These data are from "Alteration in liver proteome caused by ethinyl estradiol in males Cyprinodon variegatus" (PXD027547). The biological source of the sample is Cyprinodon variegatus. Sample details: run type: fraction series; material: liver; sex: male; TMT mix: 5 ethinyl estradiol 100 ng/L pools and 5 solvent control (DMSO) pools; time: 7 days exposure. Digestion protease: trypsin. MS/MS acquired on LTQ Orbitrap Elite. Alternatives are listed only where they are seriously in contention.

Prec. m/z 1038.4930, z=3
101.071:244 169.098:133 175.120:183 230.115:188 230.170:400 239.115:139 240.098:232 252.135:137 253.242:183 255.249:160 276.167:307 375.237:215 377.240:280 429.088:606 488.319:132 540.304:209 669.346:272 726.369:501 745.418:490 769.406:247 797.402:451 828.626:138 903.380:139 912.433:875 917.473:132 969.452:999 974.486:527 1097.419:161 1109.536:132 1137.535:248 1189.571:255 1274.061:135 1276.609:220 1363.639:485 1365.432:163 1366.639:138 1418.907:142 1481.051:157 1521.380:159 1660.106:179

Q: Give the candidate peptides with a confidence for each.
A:
1. (tmt)-FYEGAN(deam)GPATQQQQSSSQGGDQELVTR | 99%

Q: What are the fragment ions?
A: 101.071 Q immonium, 169.098 int PA, 175.120 y1+, 230.115 int TQ, 230.170 cleaved tag, 276.167 y2+, 375.237 y3+, 377.240 b1+, 488.319 y4+, 540.304 b2+, 669.346 b3+, 726.369 b4+, 745.418 y6+, 769.406 a5+, 797.402 b5+, 912.433 b6+, 917.473 y8+, 969.452 b7+, 974.486 y9+, 1137.535 b9+, 1189.571 y11+, 1276.609 y12+, 1363.639 y13+, 1366.639 b11+